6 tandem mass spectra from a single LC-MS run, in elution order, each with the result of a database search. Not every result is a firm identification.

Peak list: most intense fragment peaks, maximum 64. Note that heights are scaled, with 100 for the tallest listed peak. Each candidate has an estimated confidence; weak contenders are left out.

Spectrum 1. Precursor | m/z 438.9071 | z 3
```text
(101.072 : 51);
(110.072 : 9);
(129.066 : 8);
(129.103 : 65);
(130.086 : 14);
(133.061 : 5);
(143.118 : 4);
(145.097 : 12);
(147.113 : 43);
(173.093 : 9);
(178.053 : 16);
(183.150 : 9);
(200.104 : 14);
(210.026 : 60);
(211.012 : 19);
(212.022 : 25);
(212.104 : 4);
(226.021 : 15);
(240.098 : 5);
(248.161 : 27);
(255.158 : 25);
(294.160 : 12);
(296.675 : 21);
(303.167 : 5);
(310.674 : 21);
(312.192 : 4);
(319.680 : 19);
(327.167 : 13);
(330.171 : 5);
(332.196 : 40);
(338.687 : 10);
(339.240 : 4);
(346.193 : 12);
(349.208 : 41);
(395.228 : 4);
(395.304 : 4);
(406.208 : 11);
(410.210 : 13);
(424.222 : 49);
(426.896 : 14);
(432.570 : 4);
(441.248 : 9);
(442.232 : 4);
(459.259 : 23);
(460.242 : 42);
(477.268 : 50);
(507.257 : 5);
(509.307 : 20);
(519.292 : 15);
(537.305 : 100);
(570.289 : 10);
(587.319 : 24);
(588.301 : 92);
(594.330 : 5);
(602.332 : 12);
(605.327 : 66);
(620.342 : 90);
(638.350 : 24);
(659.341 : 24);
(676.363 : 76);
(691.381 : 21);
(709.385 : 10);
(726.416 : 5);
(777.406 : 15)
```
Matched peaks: none made
Call: unknown

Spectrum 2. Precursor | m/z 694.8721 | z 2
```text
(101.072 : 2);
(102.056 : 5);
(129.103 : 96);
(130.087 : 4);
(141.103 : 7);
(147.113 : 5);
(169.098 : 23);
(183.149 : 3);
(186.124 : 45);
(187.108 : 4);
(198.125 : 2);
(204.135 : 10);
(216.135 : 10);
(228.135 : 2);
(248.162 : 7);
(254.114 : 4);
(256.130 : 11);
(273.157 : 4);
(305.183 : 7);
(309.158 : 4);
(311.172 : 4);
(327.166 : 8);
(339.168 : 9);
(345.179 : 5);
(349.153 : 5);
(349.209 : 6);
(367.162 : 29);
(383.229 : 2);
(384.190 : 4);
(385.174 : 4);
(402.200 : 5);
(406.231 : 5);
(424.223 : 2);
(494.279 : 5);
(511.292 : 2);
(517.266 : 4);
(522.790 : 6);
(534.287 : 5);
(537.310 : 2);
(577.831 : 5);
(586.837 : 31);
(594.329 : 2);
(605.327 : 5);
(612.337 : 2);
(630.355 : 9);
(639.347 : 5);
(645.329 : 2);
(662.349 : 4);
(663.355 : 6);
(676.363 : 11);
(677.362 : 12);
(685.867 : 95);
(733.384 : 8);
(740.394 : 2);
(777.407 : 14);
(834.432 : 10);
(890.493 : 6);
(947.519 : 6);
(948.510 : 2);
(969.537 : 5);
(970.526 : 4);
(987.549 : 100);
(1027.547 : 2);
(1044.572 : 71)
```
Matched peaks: none made
Call: unassigned

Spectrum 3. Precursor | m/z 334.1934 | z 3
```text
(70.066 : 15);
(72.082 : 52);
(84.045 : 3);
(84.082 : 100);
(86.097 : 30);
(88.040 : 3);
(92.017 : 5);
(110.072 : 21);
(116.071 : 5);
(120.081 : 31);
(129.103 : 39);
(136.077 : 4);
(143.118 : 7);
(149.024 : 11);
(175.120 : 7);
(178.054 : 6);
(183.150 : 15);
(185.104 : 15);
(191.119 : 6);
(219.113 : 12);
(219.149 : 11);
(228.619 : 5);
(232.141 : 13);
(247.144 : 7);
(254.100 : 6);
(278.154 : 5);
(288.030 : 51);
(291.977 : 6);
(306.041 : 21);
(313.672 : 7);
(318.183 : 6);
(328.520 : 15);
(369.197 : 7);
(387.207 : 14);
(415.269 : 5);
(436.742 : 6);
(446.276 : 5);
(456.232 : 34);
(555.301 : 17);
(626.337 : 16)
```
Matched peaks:
y1: 175.120
y2: 232.141
y3: 369.197
y3++: 185.104
y4: 456.232
y4++: 228.619
y5: 555.301
y5++: 278.154
y6: 626.337
y6++: 313.672
y7++: 387.207
y8++: 436.742
b4: 446.276
p-NH3+++: 328.520
int(FA-CO): 191.119
int(FA): 219.113
int(VF-CO): 219.149
int(VF): 247.144
int(VFA): 318.183
V immonium: 72.082
K-NH3 immonium: 84.082
H immonium: 110.072
F immonium: 120.081
Call: KVFAVSHGR, probability 99%
Molecular formula: C45H73N15O11; Calculated monoisotopic mass: 999.5614 Da; Precursor error: -3.0 ppm

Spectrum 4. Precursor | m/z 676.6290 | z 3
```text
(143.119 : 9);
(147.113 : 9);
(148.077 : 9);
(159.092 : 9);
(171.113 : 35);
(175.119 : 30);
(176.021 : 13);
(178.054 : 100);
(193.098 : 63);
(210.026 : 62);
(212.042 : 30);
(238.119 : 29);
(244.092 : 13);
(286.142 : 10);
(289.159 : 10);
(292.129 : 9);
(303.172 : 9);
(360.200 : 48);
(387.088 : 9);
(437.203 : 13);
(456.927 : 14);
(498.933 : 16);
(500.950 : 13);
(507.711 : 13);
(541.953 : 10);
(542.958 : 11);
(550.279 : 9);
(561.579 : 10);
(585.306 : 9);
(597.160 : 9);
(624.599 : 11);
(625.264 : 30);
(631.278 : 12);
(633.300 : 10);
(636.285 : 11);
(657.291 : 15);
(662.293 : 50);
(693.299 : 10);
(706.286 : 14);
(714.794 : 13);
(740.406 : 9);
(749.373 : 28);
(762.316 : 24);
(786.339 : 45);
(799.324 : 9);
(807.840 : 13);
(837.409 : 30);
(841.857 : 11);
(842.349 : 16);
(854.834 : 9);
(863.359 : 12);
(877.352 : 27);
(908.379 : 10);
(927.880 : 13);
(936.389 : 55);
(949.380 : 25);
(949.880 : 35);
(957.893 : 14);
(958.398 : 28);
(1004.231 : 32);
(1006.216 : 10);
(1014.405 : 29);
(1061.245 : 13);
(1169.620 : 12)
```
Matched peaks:
y1: 175.119
y3: 437.203
y5: 631.278
y6: 762.316
y7: 877.352
y8: 1014.405
y8++: 507.711
y10++: 657.291
y11++: 714.794
y12++: 807.840
y15++: 957.893
b2: 171.113
b3: 286.142
y11-NH3++: 706.286
y12-NH3++: 799.324
y13-NH3++: 863.359
y15-NH3++: 949.380
b10-NH3++: 625.264
a2: 143.119
W immonium: 159.092
y15-NH3++ isotope: 949.880
y15++ isotope: 958.398
Call: IGDQWDK(carb)QHDMGHMMR, probability 85%; else something else, probability 15%
Molecular formula: C83H126N28O26S3; Calculated monoisotopic mass: 2026.8560 Da; Precursor error: +4.5 ppm

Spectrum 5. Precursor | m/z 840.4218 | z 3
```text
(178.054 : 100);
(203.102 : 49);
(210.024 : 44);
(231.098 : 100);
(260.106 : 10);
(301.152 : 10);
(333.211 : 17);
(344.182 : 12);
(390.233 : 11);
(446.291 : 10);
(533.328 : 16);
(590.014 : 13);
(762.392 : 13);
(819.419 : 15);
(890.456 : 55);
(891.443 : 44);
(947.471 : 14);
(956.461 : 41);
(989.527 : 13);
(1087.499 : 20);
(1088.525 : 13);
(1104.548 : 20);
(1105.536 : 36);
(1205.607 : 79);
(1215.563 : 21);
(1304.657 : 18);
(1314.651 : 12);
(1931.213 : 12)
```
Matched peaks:
y3: 333.211
y4: 446.291
y5: 533.328
y7: 762.392
y8: 890.456
y9: 989.527
y10: 1104.548
y11: 1205.607
y12: 1304.657
y19++: 1088.525
b2: 231.098
b3: 344.182
b8: 956.461
b9: 1087.499
b10: 1215.563
b11: 1314.651
a2: 203.102
int(QM): 260.106
int(DK(cam)): 301.152
Call: TEIDK(cam)PSQMQVTDVQDNSISVK, probability 40%; else TEID(cam)KPSQMQVTDVQDNSISVK, probability 30%; else something else, probability 30%
Too few site-determining ions to place the modification firmly.

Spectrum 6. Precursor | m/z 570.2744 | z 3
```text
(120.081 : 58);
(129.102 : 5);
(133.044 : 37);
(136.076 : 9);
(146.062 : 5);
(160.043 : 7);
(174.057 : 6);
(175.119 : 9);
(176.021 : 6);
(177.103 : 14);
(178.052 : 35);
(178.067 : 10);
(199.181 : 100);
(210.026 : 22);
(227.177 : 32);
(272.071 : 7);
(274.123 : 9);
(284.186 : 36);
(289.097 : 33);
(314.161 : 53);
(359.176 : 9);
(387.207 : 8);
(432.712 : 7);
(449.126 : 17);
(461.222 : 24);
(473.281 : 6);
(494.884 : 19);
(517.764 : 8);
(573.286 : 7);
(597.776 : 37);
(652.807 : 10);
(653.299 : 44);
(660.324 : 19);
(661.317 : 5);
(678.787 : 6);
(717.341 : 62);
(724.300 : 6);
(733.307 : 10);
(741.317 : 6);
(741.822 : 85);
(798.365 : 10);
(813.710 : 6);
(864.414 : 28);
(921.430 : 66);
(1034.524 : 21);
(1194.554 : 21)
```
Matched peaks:
y1: 175.119
y4: 573.286
y5: 660.324
y6: 717.341
y6++: 359.176
y7: 864.414
y7++: 432.712
y8: 921.430
y8++: 461.222
y9: 1034.524
y9++: 517.764
y10: 1194.554
y10++: 597.776
y12++: 741.822
y12+++: 494.884
y13++: 798.365
b2: 227.177
b3: 387.207
y11-H2O++: 652.807
y11-NH3++: 653.299
y12-NH3++: 733.307
a2: 199.181
int(LC(cam)): 274.123
int(C(cam)Q): 289.097
int(C(cam)QC(cam)): 449.126
F immonium: 120.081
C(cam) immonium: 133.044
Call: LLC(cam)QC(cam)LGFGSGH(cam)FR, probability 70%; else something else, probability 30%

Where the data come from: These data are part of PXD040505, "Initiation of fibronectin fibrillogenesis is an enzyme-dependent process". The sample originates from Homo sapiens. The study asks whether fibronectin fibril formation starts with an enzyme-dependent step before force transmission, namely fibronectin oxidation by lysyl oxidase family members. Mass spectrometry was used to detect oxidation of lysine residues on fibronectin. Enzyme used for proteolysis: trypsin. Peptides were fragmented with HCD.